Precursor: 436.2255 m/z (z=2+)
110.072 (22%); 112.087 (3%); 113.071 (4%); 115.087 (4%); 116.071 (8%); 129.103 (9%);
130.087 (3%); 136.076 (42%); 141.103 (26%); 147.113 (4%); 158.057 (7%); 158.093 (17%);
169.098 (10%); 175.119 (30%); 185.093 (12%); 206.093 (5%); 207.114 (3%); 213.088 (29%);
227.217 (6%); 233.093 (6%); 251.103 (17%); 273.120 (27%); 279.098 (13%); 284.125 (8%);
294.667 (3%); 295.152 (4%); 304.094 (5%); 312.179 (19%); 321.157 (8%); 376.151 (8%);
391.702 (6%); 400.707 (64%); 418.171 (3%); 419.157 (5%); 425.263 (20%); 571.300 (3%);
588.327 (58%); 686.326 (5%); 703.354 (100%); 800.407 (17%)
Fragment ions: 175.12 is y1 | 312.18 is y2 | 425.26 is y3 | 588.33 is y4 | 294.67 is y4(2+) | 703.35 is y5 | 800.41 is y6 | 400.71 is y6(2+) | 169.10 is b2 | 284.13 is b3 | 158.09 is y1-NH3 | 295.15 is y2-NH3 | 571.30 is y4-NH3 | 686.33 is y5-NH3 | 391.70 is y6-H2O(2+) | 141.10 is a2 | 185.09 is internal PD-CO | 213.09 is internal PD | 251.10 is internal DY-CO | 279.10 is internal DY | 376.15 is internal PDY | 110.07 is H immonium | 112.09 is R-NH3 immonium | 136.08 is Y immonium
Likeliest peptide: APDYLHR (very strong)
Mods: none
Error: +1.9 ppm
Matched intensity: 84%
Cleavages seen: 6 of 6

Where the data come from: Source species: Danio rerio. Proteolytic enzyme: trypsin. The fragmentation method was HCD.